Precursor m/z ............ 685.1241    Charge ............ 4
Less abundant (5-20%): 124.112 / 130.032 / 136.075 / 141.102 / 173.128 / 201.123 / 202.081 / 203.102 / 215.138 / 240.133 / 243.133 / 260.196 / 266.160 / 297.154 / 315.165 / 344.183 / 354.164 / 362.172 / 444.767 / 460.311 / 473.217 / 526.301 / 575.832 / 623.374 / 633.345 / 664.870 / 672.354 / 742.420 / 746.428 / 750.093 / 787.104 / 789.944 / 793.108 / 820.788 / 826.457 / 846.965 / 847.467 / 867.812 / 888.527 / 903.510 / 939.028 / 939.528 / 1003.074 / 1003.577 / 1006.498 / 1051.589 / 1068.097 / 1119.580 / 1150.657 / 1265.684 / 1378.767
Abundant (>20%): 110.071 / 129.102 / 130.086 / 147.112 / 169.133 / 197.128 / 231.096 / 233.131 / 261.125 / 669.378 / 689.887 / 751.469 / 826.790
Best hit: M[+15.9949]LTELEKALNSIIDVYHKYSLIK (prob. 0.99)
PTMs: oxidation on M1; Theoretical neutral mass: 2736.4772 Da; Precursor error: -3.6 ppm; Share of listed intensity explained: 78%; From protein: Protein S100-A8 (S100A8, P05109); Residues: 1-23; Organism: Homo sapiens; Measured neutral mass: 2736.467 Da
Fragment annotation: 110.071: imm(H) | 129.102: y1-18 | 130.086: y1-17 | 136.075: imm(Y) | 147.112: y1 | 173.128: int. SI-28 | 197.128: b2-64 | 201.123: int. SI | 202.081: int. NS | 203.102: int. TE-28 | 215.138: int. LT | 231.096: int. TE | 233.131: a2 | 243.133: int. EL | 260.196: y2 | 261.125: b2 | 266.160: int. HK | 297.154: int. LNS-18 | 315.165: int. LNS | 344.183: int. LTE | 362.172: b3 | 444.767: y7^2 | 460.311: y4 | 526.301: y8^2 | 575.832: y9^2 | 623.374: y5 | 633.345: y10^2 | 689.887: y11^2 | 746.428: y12^2 | 751.469: y6 | 789.944: y13^2 | 826.457: y21^3 | 826.790: y21^3 iso1 | 846.965: y14^2 | 847.467: y14^2 iso1 | 888.527: y7 | 903.510: y15^2 | 939.028: y16^2 | 939.528: y16^2 iso1 | 1003.074: y17^2 | 1003.577: y17^2 iso1 | 1051.589: y8 | 1150.657: y9 | 1265.684: y10 | 1378.767: y11

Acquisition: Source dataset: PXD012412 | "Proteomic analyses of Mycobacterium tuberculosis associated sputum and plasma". The study's record names Mycobacterium tuberculosis and Homo sapiens. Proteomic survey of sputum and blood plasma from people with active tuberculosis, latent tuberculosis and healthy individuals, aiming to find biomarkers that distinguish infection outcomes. Digested with trypsin. Instrument used: Q Exactive. Fragmentation used: HCD.